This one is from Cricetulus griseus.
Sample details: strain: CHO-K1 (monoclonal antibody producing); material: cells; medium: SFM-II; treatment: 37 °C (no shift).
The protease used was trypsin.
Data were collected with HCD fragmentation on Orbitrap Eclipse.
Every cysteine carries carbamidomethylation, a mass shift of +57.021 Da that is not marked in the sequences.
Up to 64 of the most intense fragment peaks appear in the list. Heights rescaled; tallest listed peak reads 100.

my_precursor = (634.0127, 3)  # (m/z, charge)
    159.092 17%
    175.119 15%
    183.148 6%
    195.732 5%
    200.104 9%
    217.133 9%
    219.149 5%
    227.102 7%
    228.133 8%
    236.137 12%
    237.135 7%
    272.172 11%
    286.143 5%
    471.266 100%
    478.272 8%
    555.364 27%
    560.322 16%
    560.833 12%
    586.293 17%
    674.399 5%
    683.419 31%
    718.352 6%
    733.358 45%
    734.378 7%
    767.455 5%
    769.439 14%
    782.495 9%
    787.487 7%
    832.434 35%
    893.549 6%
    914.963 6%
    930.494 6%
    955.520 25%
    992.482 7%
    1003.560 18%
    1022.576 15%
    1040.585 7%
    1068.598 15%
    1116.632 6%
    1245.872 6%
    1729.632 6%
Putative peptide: VKVDVIDWLVFDPAQR 90%
Modified residues: none | Molecular formula: C89H138N22O24 | Bond coverage: 7 of 15 | From protein: Nuclear pore complex protein (Nup107, G3GY25)
Labelled peaks: 159.092: immonium W, 175.119: y1, 200.104: int AQ, 236.137: y4^2, 471.266: y4, 478.272: b8^2, 586.293: y5, 733.358: y6, 769.439: b7, 832.434: y7, 955.520: b8, 1068.598: b9